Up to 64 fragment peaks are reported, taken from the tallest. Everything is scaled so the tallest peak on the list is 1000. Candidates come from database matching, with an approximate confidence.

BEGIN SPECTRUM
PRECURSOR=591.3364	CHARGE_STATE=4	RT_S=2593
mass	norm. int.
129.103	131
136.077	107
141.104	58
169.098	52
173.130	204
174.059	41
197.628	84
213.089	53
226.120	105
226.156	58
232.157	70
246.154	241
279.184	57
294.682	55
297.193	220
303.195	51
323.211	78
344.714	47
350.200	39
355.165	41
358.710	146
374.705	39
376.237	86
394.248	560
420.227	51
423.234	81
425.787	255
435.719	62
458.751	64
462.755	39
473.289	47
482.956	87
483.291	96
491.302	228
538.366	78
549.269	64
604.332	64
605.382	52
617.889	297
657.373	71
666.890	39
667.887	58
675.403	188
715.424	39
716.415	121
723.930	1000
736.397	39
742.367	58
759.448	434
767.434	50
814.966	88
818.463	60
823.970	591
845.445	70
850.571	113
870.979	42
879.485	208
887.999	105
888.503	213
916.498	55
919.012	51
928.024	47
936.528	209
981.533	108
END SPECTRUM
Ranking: {"KPAPPPQEAPDVVADRRPPVIL": "near certain"}
Error: -0.2 ppm; Backbone bonds with an ion: 12 of 21; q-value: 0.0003; Precursor neutral mass: 2361.316 Da; Peptide ends: one end was not made by the enzyme
Marked peaks: [(141.104, "internal PA-CO"), (169.098, "internal PA"), (197.628, "b4++"), (213.089, "internal PD"), (226.120, "internal PQ"), (226.156, "b2"), (246.154, "b5++"), (279.184, "b3-H2O"), (294.682, "b6++"), (297.193, "b3"), (350.200, "b7-NH3++"), (355.165, "internal PQE"), (358.710, "b7++"), (376.237, "b4-H2O"), (394.248, "b4"), (420.227, "internal PPPQ"), (423.234, "b8++"), (425.787, "y7++"), (458.751, "b9++"), (473.289, "b5-H2O"), (482.956, "y13+++"), (483.291, "y13+++ 13C"), (491.302, "b5"), (538.366, "y5"), (549.269, "internal PPPQE"), (617.889, "y11++"), (666.890, "y12-NH3++"), (675.403, "y12++"), (716.415, "b7"), (723.930, "y13++"), (759.448, "y14++"), (814.966, "y15-H2O++"), (823.970, "y15++"), (850.571, "y7"), (879.485, "y16-NH3++"), (887.999, "y16++"), (888.503, "a9"), (916.498, "b9"), (936.528, "y17++")]

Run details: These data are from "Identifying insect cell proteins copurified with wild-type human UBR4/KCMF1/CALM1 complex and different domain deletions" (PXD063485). This one is from Trichoplusia ni. The sample: strain: High Five cells; material: purified recombinant human UBR4/KCMF1/CALM1 complex with copurified insect proteins; extract: HisTrap affinity and size-exclusion purification. Proteolysis: trypsin. Instrument = Orbitrap Exploris 480; fragmentation = HCD.